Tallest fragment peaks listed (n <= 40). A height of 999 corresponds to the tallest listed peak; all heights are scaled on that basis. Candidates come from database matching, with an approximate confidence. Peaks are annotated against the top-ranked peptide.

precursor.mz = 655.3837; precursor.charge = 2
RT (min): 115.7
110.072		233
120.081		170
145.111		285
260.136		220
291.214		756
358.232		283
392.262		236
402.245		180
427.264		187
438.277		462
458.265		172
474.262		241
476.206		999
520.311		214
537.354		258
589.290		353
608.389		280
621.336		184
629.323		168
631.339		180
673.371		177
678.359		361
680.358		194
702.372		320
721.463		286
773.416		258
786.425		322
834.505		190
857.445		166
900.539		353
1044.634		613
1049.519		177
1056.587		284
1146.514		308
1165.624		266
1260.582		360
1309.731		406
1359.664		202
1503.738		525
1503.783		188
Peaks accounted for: 120.081: Imm-F | 260.136: b1+ | 291.214: y1+ | 438.277: y2+ | 476.206: b3+ | 537.354: y3+ | 589.290: b4+ | 608.389: y4+ | 702.372: b5+ | 721.463: y5+ | 773.416: b6+
Candidates:
* (itraq4)-DTDILAVFK(itraq4), probability 0.99
Modifications: an iTRAQ 4-plex tag on the N-terminus and an iTRAQ 4-plex tag on K9
Calculated mass: 1308.7533 Da
Error: -0.3 ppm
Matched intensity: 36%
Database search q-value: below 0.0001
Precursor neutral mass: 1308.753 Da
Order not shown by the fragments: T2-D3

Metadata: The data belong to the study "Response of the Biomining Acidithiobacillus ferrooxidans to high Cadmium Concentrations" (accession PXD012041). Species of origin: Acidithiobacillus ferrooxidans ATCC 53993. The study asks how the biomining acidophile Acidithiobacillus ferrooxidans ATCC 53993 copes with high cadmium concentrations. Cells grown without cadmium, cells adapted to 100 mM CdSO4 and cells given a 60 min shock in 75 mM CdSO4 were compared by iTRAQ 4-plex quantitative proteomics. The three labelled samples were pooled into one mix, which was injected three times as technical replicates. Experimental condition: strain: ATCC 53993; material: cells; itraq mix: control (114), adapted to 100 mM CdSO4 (115), 60 min shock in 75 mM CdSO4 (116). The protein sample was treated with trypsin for digestion. MS used: TripleTOF 5600.